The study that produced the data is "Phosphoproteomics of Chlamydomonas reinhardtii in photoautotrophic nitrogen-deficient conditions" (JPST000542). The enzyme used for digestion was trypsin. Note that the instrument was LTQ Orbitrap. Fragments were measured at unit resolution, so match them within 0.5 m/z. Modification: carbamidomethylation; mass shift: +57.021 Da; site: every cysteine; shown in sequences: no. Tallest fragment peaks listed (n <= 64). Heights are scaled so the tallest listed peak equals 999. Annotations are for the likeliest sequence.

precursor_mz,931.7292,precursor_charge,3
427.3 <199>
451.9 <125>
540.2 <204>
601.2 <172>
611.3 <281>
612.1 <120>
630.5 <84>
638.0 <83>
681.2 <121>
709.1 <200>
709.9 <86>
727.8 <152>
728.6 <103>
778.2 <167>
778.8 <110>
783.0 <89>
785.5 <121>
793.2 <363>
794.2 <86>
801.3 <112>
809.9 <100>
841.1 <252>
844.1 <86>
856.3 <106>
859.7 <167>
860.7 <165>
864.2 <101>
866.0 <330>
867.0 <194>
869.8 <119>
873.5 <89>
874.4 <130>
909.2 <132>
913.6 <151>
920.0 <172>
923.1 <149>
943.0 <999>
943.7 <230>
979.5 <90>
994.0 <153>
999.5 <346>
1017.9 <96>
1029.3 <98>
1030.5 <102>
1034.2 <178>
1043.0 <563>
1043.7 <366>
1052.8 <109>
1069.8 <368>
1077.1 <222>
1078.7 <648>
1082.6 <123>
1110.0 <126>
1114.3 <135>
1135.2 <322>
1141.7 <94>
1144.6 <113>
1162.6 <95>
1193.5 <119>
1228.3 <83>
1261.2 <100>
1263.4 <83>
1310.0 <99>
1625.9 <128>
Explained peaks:
y6: 630.5
y9^2: 451.9
y14^2: 727.8
y15^2: 785.5
y18^2: 943.0
y19^2: 999.5
y20^2: 1043.0
y21^2: 1078.7
y22^2: 1135.2
y24^2: 1228.3
b5: 638.0
b6: 709.1
b8: 909.2
b20^2: 1082.6
y12-H3PO4: 1141.7
y20-H3PO4^2: 994.0
b4-H3PO4: 427.3
b5-H3PO4: 540.2
b6-H3PO4: 611.3
a6: 681.2
b7-H2O or b14^2: 778.2
b6 M+1: 709.9
Best candidate: (+42.01)-S(+79.97)EADLASLSVEDSQAS(+79.97)VGSKPDAEAK
Assignment confidence: uncertain
Other candidates: (+42.01)-S(+79.97)EADLASLSVEDS(+79.97)QASVGSKPDAEAK, outside chance; (+42.01)-S(+79.97)EADLASLSVEDSQASVGS(+79.97)KPDAEAK, outside chance; (+42.01)-S(+79.97)EADLASLS(+79.97)VEDSQASVGSKPDAEAK, outside chance
Localization is not certain.
Precursor neutral mass: 2792.166 Da